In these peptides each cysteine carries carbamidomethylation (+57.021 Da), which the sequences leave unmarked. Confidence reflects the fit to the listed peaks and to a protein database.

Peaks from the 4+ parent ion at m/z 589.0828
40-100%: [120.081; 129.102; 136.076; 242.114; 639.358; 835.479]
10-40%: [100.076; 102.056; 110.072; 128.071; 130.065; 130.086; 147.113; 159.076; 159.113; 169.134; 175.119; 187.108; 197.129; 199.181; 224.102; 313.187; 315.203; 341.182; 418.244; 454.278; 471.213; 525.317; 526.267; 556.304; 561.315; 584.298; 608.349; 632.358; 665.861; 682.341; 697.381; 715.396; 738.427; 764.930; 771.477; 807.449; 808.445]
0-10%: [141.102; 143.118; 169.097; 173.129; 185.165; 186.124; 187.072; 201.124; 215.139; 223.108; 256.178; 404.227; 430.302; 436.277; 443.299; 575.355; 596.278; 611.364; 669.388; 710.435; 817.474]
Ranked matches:
  RVPTANVSVVDLTCRLEKPAK | 0.99
Formula: C101H177N31O31S; Theoretical neutral mass: 2352.2947 Da; Backbone bonds with an ion: 12 of 20; Source protein: Glyceraldehyde-3-phosphate dehydrogenase (GAPDH, P04406); Residues: 234-254; Organism: Homo sapiens; Precursor neutral mass: 2352.302 Da; Stretches of unproven order: R1-V2, P3-T4, L12-E17, P19-A20
Assignments: 102.06: E immonium, 120.08: b2-NH3^2+, 129.10: y1-H2O, 130.09: y1-NH3, 147.11: y1, 201.12: y2-NH3, 256.18: b2, 315.20: y3, 404.23: b8-H2O^2+, 443.30: y4, 454.28: b4, 525.32: b5, 608.35: y10^2+, 611.36: a6, 639.36: b6, 665.86: y11^2+, 710.44: a7, 715.40: y12^2+, 738.43: b7, 764.93: y13^2+, 807.45: b8-H2O, 808.45: y14^2+

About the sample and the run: The material is from Homo sapiens. Conditions of this sample: material: peripheral blood mononuclear cells; treatment: inflammatory stimulation; extract: cytoplasmic protein fraction; method: Q Exactive, shotgun LC-MS/MS. The fragmentation method was HCD.